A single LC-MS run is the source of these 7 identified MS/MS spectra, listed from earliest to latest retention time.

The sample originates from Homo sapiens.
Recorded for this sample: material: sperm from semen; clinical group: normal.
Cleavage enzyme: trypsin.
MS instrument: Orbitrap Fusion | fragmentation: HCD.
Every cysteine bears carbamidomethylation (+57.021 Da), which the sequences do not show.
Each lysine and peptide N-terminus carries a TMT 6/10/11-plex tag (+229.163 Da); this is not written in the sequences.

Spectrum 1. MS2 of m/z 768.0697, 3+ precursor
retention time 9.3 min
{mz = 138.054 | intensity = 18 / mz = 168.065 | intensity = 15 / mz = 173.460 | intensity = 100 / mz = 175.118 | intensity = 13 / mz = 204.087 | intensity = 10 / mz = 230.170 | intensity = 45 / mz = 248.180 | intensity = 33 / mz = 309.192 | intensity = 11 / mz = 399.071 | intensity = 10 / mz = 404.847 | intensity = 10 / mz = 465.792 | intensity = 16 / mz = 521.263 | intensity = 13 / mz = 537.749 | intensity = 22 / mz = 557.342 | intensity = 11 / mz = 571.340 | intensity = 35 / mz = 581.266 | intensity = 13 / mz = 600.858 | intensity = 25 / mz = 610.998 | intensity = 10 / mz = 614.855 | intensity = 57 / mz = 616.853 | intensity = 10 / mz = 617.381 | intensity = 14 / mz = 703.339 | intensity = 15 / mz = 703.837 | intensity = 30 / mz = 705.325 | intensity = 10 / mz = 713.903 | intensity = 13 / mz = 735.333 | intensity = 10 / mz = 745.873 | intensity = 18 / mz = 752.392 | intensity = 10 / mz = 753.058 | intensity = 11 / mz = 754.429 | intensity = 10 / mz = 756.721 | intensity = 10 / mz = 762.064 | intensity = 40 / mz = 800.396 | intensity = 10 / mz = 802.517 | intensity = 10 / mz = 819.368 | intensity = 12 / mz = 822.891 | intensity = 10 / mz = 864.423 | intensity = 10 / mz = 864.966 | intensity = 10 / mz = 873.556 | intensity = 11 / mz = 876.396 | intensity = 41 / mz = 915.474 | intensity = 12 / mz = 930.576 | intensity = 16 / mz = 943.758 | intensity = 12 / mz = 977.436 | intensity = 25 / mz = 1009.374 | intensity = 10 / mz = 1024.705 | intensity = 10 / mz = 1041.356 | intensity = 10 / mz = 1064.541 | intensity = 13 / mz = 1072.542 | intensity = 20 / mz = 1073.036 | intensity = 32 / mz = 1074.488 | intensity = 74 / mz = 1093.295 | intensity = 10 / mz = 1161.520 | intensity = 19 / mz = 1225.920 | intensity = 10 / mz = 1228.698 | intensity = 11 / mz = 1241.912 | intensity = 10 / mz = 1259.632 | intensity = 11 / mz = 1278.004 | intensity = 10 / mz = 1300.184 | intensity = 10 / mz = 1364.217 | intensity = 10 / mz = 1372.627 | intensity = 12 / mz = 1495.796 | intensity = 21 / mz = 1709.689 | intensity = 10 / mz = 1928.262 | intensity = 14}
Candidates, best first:
1. KQSAGPNSPTGGGGGGGSGGTR, probable
Ions assigned: 175.118: y(1)+, 230.170: tag ion, 465.792: b(5)++, 537.749: y(14)++, 571.340: b(7)++, 581.266: y(15)++, 614.855: b(8)++, 705.325: y(9)+, 713.903: b(10)++, 762.064: p-H2O+++, 802.517: b(3)+, 819.368: y(11)+, 873.556: b(4)+, 876.396: y(12)+, 930.576: b(5)+, 977.436: y(13)+, 1064.541: b(21)++, 1074.488: y(14)+, 1161.520: y(15)+, 1228.698: b(8)+, 1372.627: y(17)+

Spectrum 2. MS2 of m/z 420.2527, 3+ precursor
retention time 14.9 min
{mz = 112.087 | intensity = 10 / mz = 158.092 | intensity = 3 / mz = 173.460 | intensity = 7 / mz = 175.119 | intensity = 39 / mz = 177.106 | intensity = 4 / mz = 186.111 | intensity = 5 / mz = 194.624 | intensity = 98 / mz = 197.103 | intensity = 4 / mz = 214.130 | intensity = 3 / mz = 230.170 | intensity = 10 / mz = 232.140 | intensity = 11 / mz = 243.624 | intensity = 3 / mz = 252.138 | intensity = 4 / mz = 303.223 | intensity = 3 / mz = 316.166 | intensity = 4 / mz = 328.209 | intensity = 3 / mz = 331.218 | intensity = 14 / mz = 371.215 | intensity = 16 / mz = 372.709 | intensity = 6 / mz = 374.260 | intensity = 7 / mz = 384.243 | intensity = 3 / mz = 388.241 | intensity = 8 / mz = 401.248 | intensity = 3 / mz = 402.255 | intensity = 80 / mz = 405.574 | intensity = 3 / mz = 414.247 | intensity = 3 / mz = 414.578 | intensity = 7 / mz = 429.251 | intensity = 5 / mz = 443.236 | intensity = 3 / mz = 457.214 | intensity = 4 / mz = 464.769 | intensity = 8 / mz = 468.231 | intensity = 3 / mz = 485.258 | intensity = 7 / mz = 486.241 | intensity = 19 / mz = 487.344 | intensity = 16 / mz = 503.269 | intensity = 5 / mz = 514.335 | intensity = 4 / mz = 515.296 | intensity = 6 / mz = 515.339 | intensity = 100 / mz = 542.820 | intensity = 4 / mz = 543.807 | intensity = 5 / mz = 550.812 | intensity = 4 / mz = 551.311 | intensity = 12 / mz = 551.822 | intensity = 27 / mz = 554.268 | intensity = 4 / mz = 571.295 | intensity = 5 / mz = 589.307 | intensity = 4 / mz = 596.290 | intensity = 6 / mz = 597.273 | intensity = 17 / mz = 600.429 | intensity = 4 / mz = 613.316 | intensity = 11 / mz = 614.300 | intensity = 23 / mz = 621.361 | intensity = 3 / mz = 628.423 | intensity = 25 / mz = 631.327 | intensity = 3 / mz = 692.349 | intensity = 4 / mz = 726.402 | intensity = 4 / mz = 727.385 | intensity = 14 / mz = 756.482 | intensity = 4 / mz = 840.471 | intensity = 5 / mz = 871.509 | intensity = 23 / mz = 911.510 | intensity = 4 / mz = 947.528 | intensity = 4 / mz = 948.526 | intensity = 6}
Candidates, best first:
1. TALLQDGRR, secure
Ions assigned: 112.087: imm R-NH3, 158.092: y(1)-NH3+, 175.119: y(1)+, 186.111: y(3)-NH3++, 194.624: y(3)++, 214.130: GR internal, 230.170: tag ion, 243.624: y(4)-NH3++, 252.138: y(4)++, 303.223: a(1)+, 316.166: y(5)++, 331.218: b(1)+, 371.215: y(3)-NH3+, 372.709: y(6)++, 374.260: a(2)+, 384.243: b(2)-H2O+, 388.241: y(3)+, 402.255: b(2)+, 414.247: p-H2O+++, 414.578: p-NH3+++, 429.251: y(7)++, 457.214: QDGR internal, 464.769: y(8)++, 485.258: y(4)-H2O+, 486.241: y(4)-NH3+, 487.344: a(3)+, 503.269: y(4)+, 515.339: b(3)+, 542.820: b(8)++, 600.429: a(4)+, 613.316: y(5)-H2O+, 614.300: y(5)-NH3+, 628.423: b(4)+, 631.327: y(5)+, 726.402: y(6)-H2O+, 727.385: y(6)-NH3+, 756.482: b(5)+, 840.471: y(7)-NH3+, 871.509: b(6)+, 911.510: b(7)-NH3+

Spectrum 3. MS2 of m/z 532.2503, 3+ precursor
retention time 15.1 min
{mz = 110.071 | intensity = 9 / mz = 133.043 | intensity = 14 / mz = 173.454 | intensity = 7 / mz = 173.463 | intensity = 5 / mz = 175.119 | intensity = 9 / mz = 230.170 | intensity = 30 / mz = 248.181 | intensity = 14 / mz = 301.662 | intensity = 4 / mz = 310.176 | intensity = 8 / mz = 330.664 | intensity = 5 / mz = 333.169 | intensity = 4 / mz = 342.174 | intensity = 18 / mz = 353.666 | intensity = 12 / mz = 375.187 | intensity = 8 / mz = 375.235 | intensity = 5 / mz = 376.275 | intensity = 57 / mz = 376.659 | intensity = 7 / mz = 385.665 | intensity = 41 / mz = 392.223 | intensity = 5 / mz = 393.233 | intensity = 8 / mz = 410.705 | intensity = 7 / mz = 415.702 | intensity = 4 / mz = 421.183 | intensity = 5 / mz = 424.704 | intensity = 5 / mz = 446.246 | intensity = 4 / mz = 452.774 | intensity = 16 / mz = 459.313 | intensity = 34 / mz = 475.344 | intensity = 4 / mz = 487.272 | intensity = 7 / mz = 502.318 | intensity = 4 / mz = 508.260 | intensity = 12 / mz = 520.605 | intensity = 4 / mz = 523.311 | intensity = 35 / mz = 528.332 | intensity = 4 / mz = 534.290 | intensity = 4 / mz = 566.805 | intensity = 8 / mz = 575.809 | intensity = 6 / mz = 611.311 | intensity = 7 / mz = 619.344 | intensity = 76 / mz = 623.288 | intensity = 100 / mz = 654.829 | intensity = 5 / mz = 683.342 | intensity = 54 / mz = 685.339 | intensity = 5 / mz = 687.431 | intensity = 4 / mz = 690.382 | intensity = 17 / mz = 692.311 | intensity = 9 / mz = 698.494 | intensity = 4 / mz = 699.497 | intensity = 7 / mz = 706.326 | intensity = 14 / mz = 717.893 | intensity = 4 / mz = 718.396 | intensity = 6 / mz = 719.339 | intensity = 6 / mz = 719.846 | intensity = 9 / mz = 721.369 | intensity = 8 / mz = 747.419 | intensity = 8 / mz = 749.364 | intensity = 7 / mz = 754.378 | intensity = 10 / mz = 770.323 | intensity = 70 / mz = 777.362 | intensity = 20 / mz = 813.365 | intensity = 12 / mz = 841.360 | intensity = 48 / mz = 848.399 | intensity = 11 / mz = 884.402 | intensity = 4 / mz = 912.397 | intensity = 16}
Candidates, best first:
1. YDDM[+15.9949]AACM[+15.9949]K, secure
Ions assigned: 133.043: imm C(cam), 230.170: tag ion, 310.176: y(3)-CH4SO++, 342.174: y(3)++, 376.275: y(1)+, 393.233: b(1)+, 459.313: y(2)-CH4SO+, 508.260: b(2)+, 523.311: y(2)+, 619.344: y(3)-CH4SO+, 623.288: b(3)+, 683.342: y(3)+, 690.382: y(4)-CH4SO+, 706.326: b(4)-CH4SO+, 754.378: y(4)+, 770.323: b(4)+, 777.362: b(5)-CH4SO+, 813.365: a(5)+, 841.360: b(5)+, 848.399: b(6)-CH4SO+, 884.402: a(6)+, 912.397: b(6)+

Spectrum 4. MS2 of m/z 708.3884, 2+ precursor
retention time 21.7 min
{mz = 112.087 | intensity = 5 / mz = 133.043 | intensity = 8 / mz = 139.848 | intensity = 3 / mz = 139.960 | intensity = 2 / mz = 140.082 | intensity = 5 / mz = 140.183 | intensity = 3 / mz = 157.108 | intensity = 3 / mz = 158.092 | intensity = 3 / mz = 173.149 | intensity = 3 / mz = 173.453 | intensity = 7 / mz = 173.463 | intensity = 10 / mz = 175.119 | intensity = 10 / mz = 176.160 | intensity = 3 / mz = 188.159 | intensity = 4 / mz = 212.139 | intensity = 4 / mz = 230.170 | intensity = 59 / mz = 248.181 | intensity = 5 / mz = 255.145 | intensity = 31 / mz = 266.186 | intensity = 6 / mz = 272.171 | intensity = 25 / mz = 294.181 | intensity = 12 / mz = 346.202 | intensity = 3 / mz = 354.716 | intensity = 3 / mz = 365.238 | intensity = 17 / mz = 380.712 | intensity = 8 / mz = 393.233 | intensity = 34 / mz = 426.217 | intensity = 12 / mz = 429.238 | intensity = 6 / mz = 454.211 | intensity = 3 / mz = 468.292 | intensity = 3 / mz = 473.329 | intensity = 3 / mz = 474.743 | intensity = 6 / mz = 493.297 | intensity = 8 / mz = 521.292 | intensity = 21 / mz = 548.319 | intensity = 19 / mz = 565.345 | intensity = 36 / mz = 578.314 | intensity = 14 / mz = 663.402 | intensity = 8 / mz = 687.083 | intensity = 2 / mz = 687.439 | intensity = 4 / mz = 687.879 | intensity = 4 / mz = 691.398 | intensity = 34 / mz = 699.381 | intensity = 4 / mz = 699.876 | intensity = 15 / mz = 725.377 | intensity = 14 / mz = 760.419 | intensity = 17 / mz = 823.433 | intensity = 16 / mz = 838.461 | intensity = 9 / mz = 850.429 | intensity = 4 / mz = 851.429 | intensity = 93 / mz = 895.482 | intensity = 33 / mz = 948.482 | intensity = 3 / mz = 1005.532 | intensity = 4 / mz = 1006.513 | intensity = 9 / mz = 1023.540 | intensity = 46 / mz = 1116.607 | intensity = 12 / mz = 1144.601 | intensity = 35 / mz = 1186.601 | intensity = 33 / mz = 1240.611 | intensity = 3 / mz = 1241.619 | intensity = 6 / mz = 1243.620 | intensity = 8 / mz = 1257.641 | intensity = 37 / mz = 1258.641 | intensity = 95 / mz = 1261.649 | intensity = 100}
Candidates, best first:
1. YQGLCPPVPR, secure
Ions assigned: 112.087: imm R-NH3, 133.043: imm C(cam), 157.108: y(1)-H2O+, 158.092: y(1)-NH3+, 175.119: y(1)+, 230.170: tag ion, 255.145: y(2)-NH3+, 272.171: y(2)+, 294.181: PPV internal, 365.238: a(1)+, 393.233: b(1)+, 454.211: CPPV internal, 468.292: y(4)+, 493.297: a(2)+, 521.292: b(2)+, 548.319: y(5)-NH3+, 565.345: y(5)+, 578.314: b(3)+, 663.402: a(4)+, 691.398: b(4)+, 699.381: p-H2O++, 699.876: p-NH3++, 725.377: y(6)+, 823.433: a(5)+, 838.461: y(7)+, 851.429: b(5)+, 895.482: y(8)+, 948.482: b(6)+, 1006.513: y(9)-NH3+, 1023.540: y(9)+, 1116.607: a(8)+, 1144.601: b(8)+

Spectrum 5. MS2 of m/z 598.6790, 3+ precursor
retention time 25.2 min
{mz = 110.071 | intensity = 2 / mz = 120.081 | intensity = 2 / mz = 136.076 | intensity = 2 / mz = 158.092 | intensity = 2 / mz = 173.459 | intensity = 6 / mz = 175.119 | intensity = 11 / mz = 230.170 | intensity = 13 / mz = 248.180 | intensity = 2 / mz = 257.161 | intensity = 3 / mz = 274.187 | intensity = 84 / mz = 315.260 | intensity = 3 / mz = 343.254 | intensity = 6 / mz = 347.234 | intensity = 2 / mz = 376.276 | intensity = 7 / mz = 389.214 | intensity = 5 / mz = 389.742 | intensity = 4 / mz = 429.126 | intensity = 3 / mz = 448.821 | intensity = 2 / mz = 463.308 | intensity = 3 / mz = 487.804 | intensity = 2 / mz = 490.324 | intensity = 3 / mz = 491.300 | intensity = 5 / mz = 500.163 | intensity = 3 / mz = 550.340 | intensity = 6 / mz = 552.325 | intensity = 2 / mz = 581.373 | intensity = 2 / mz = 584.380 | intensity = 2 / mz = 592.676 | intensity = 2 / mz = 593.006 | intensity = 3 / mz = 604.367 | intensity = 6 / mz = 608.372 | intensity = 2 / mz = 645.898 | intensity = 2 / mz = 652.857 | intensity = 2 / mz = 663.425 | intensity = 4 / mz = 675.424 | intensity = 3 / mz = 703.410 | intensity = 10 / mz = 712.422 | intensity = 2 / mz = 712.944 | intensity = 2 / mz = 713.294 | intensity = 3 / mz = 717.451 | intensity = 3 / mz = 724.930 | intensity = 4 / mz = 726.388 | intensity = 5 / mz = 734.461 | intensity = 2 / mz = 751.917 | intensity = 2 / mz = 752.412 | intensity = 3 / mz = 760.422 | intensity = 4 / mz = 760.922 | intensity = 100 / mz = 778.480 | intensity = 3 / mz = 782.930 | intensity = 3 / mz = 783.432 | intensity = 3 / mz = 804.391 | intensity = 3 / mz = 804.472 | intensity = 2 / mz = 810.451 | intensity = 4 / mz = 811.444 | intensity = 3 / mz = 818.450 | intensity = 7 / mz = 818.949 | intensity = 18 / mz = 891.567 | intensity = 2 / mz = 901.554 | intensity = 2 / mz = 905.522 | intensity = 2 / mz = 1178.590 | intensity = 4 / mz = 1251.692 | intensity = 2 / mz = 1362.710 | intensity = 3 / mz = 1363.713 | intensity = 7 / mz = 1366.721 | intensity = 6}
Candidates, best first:
1. LFNLSKEDDVR, secure
Ions assigned: 120.081: imm F, 158.092: y(1)-NH3+, 175.119: y(1)+, 230.170: tag ion, 257.161: y(2)-NH3+, 274.187: y(2)+, 315.260: a(1)+, 343.254: b(1)+, 389.214: y(3)+, 490.324: b(2)+, 581.373: b(6)++, 592.676: p-H2O+++, 593.006: p-NH3+++, 604.367: b(3)+, 645.898: b(7)++, 652.857: y(9)++, 703.410: b(8)++, 717.451: b(4)+, 726.388: y(10)++, 751.917: b(9)-H2O++, 752.412: b(9)-NH3++, 760.922: b(9)++, 810.451: b(10)++

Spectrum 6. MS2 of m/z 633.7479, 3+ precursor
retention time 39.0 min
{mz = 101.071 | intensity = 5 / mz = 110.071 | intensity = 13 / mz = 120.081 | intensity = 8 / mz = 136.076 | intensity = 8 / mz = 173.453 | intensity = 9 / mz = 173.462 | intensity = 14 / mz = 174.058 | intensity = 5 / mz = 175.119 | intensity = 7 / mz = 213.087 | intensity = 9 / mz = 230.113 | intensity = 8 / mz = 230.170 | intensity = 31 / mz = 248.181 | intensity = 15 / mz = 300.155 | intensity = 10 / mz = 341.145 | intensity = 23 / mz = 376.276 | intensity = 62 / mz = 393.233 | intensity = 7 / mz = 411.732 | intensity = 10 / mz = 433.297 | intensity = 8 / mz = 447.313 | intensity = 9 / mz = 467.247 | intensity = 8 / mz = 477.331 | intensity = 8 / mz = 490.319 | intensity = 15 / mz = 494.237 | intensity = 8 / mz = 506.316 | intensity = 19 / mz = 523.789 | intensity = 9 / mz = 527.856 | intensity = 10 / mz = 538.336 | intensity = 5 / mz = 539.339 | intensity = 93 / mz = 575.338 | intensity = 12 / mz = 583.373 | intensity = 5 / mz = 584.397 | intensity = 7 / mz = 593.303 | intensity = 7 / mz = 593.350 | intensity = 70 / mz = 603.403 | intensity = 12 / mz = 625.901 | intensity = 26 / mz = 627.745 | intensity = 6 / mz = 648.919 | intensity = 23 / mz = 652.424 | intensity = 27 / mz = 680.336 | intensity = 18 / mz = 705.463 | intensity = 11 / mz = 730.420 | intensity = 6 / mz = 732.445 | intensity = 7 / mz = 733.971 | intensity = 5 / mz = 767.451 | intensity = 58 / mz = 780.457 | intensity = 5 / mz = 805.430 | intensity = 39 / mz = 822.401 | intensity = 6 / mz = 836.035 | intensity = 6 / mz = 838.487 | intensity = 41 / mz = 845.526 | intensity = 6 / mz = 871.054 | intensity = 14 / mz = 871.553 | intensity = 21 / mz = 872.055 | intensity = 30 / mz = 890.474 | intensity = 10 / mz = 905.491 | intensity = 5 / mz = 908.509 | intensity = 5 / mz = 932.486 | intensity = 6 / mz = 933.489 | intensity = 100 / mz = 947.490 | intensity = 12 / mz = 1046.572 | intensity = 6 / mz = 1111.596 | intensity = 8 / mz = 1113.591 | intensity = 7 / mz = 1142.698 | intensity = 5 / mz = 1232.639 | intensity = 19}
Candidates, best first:
1. GIKPVTLELGGK, secure
Ions assigned: 230.170: tag ion, 376.276: y(1)+, 433.297: y(2)+, 477.331: b(5)++, 490.319: y(3)+, 527.856: b(6)++, 584.397: b(7)++, 603.403: y(4)+, 627.745: p-H2O+++, 648.919: b(8)++, 705.463: b(9)++, 732.445: y(5)+, 733.971: b(10)++, 845.526: y(6)+, 1142.698: y(9)+

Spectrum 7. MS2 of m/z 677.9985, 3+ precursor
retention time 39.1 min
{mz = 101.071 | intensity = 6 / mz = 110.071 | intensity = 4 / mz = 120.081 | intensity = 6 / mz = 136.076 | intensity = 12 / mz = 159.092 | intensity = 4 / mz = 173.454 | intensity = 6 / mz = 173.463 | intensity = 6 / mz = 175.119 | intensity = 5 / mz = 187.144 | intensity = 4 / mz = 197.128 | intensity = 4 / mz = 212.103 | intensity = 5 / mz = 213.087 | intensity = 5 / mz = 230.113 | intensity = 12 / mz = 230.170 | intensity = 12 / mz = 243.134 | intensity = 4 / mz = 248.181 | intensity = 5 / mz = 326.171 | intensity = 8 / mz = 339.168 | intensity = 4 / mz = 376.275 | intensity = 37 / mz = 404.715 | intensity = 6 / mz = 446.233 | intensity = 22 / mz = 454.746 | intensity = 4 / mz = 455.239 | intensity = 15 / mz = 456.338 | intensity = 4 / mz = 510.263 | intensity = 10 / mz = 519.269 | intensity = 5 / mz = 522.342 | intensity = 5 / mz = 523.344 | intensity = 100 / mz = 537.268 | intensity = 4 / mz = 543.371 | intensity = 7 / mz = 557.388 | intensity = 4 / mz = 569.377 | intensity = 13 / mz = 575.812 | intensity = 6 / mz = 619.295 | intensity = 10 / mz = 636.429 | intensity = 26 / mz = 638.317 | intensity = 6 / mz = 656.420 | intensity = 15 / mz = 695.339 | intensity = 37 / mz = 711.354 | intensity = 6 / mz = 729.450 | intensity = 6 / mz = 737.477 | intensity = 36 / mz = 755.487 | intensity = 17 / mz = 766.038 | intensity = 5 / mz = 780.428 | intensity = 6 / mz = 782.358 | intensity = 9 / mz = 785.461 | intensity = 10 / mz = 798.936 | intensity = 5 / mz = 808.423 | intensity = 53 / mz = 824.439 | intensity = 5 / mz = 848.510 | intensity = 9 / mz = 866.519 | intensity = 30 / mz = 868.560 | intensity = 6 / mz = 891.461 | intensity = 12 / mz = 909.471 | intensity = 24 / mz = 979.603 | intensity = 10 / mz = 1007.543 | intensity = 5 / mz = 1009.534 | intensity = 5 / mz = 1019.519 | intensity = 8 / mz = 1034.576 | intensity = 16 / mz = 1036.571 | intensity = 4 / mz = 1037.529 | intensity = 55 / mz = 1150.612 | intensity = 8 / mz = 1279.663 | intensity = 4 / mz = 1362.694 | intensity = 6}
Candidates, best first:
1. LISWYDNEYGYSHR, probable
Ions assigned: 110.071: imm H, 136.076: imm Y, 159.092: imm W, 175.119: y(1)+, 230.170: tag ion, 456.338: b(2)+, 543.371: b(3)+, 619.295: y(5)+, 729.450: b(4)+, 782.358: y(6)+, 1007.543: b(6)+